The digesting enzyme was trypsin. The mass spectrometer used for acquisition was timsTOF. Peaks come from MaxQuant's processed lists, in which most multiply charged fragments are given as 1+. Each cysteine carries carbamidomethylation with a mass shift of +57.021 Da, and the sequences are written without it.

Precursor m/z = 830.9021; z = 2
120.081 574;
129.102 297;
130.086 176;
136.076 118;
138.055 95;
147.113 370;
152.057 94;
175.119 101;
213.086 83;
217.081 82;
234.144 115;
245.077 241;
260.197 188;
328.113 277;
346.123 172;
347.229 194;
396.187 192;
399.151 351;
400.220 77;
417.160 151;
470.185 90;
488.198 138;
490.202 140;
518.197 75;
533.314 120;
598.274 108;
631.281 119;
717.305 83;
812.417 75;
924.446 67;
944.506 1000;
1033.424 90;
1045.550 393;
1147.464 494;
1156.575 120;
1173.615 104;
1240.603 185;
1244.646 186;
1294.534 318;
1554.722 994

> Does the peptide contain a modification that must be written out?
The answer is no.

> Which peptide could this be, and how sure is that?
#1 DETAAQTPGSGEAVLSK, near certain, 99%

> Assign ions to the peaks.
129.102 (y1-H2O), 130.086 (y1-NH3), 147.113 (y1), 217.081 (a2), 234.144 (y2), 245.077 (b2), 328.113 (b3-H2O), 346.123 (b3), 347.229 (y3), 399.151 (b4-H2O), 417.160 (b4), 470.185 (b5-H2O), 488.198 (b5), 717.305 (b7), 944.506 (y10), 1045.550 (y11), 1156.575 (y12-NH3), 1173.615 (y12), 1244.646 (y13)

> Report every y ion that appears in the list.
y1, y2, y3, y10, y11, y12 and y13.